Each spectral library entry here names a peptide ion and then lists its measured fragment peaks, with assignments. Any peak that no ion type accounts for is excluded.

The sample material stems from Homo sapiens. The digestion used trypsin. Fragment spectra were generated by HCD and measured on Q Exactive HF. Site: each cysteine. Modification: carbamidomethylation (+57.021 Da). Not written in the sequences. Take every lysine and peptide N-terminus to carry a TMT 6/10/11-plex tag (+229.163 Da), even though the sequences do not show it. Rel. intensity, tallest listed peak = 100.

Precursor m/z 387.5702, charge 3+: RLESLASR
• 112.087 (24.29) = immonium R-NH3
• 158.092 (54.88) = y1-NH3
• 173.129 (17.80) = internal-SL-CO
• 175.119 (100.00) = y1
• 193.639 (24.58) = b1++
• 201.123 (10.58) = internal-SL
• 230.170 (24.38) = tag ion
• 245.125 (28.69) = y2-NH3
• 262.151 (21.28) = y2
• 314.703 (26.25) = b3++
• 316.162 (13.23) = y3-NH3
• 333.188 (71.68) = y3
• 358.219 (32.37) = b4++
• 414.760 (17.71) = b5++
• 446.272 (30.40) = y4
• 450.279 (15.16) = b6++
• 482.329 (38.94) = b2-NH3
• 533.304 (43.02) = y5
• 611.372 (38.72) = b3-NH3
• 644.336 (10.69) = y6-H2O
• 662.347 (14.58) = y6
• 698.403 (22.77) = b4-NH3
• 775.431 (17.09) = y7
Est. probability: 0.99

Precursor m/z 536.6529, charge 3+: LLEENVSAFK
• 120.081 (46.34) = immonium F
• 159.076 (7.08) = internal-SA
• 230.170 (81.76) = tag ion
• 315.259 (18.58) = a1
• 343.254 (55.53) = b1
• 376.276 (100.00) = y1
• 428.344 (8.03) = a2
• 456.338 (67.40) = b2
• 523.344 (88.89) = y2
• 557.386 (13.74) = a3
• 585.381 (91.88) = b3
• 594.381 (40.99) = y3
• 681.413 (57.00) = y4
• 686.429 (22.64) = a4
• 714.423 (87.91) = b4
• 800.472 (23.42) = a5
• 811.437 (5.88) = b5-NH3
• 828.466 (96.52) = b5
Est. probability: 0.99

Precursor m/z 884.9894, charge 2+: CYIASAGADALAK
• 136.076 (9.63) = immonium Y
• 230.170 (100.00) = tag ion
• 362.206 (25.71) = a1
• 376.276 (35.60) = y1
• 390.200 (50.31) = b1
• 447.313 (20.55) = y2
• 525.270 (17.90) = a2
• 553.264 (41.49) = b2
• 560.397 (7.04) = y3
• 631.433 (23.28) = y4
• 638.354 (11.16) = a3
• 666.348 (25.48) = b3
• 737.386 (21.15) = b4
• 824.417 (9.75) = b5
• 945.557 (5.36) = y8
• 1032.590 (7.02) = y9
• 1138.540 (12.79) = b9
Est. probability: 0.99